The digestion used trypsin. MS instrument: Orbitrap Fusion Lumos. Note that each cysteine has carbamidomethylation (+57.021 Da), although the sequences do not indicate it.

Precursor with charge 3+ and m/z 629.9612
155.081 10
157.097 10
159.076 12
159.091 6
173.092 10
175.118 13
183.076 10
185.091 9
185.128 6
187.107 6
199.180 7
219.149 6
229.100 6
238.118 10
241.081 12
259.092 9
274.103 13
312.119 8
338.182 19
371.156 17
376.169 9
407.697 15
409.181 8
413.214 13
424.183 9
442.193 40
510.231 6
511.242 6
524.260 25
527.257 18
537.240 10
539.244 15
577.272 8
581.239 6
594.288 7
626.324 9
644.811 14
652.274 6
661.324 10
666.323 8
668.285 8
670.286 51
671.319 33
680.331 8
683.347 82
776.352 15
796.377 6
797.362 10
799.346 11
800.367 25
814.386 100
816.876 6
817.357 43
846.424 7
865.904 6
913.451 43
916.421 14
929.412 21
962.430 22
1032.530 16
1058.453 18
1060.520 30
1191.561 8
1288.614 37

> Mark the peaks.
mz,ion
413.214,y3 +HEK
527.257,y4 +N
626.324,y5 +V
683.347,y6 +G
814.386,y7 +M
407.697,y7++
913.451,y8 +V
1060.520,y9 +F
1191.561,y10 +M
1288.614,y11 +P
644.811,y11++
680.331,y12++ +A
816.876,y15++ +SAD
577.272,y16+++ +P
159.076,b2 +SA
510.231,y4-NH3
666.323,y6-NH3
796.377,y7-H2O
797.362,y7-NH3
671.319,y12-H2O++
238.118,b3-H2O
157.097,int. GV
185.091,int. PS
229.100,int. PM
274.103,int. SAD
371.156,int. PSAD
376.169,int. PMF
442.193,int. PSADA
539.244,int. PSADAP

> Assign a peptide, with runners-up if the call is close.
SAPSADAPMFVMGVNHEK [99%]